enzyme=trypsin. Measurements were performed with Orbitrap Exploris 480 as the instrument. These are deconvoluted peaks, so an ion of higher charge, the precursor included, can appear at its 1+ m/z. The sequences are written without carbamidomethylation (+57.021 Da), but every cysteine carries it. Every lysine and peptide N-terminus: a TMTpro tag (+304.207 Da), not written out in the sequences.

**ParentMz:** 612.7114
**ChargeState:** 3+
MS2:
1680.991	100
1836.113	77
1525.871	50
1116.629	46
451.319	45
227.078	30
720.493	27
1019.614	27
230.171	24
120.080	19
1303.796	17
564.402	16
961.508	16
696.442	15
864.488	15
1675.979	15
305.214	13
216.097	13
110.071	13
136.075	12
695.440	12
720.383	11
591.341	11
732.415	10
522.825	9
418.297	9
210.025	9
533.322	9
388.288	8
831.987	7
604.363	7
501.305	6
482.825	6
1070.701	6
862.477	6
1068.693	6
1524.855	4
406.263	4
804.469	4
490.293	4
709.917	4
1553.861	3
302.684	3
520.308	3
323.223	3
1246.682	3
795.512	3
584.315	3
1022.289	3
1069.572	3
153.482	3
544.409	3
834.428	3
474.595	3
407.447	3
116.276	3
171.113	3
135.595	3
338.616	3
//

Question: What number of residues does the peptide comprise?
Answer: 11 residues.

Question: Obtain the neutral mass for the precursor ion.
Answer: From (m/z − 1.00728) × 3 we get 1835.112 Da.

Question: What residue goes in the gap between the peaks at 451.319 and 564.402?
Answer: The residue mass of leucine or isoleucine (L/I) is 113.084, which matches the gap of 113.083.

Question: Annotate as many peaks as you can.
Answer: {"y1+ +K": 451.319, "y2+ +L": 564.402, "y4+ +GV": 720.493, "y9+": 1303.796, "y10++ +D": 709.917, "b1+ +I": 418.297, "b2+ +D": 533.322, "b3+ +A": 604.363, "b4+ +Q": 732.415, "b6++ +LR": 501.305, "b7+ +D": 1116.629, "parent+": 1836.113, "tag ion": 305.214}

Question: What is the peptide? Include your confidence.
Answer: IDAQLRDGVLK
Certainty: 99%
Close rivals: n/a

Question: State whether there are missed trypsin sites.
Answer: Uncut after R6; total 1.

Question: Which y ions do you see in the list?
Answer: y1, y2, y4, y9 and y10.

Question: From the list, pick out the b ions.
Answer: b1, b2, b3, b4, b6 and b7.